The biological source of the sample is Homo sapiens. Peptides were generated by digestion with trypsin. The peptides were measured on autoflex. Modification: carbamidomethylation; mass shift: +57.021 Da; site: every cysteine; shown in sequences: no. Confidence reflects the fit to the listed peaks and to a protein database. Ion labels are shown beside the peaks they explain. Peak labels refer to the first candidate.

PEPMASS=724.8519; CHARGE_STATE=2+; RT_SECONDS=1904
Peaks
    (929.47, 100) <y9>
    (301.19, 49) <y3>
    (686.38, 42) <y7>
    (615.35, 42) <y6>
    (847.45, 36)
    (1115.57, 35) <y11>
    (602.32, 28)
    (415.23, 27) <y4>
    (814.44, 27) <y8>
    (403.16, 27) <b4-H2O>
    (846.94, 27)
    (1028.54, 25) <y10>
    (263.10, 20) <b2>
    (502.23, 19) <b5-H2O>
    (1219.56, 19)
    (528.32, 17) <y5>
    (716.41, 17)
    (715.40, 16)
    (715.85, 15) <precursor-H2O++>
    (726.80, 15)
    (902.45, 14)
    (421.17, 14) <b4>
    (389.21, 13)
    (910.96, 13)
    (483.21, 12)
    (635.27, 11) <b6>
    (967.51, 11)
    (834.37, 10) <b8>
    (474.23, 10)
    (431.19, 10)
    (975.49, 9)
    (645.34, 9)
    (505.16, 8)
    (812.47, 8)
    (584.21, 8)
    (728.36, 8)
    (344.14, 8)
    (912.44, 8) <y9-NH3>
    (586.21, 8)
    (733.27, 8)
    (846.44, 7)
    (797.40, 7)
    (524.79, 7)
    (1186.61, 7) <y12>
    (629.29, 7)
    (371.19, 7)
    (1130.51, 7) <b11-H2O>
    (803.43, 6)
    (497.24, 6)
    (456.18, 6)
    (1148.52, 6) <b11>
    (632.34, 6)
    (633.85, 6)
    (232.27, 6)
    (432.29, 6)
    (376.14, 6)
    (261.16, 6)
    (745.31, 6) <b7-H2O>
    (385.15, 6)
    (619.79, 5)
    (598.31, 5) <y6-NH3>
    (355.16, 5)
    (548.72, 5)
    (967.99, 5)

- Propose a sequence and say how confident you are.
  FDASVDQASINPGK (99%)

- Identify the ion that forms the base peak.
  The signal at m/z 929.47 corresponds to y9, namely the last 9 residues (DQASINPGK), charge 1+.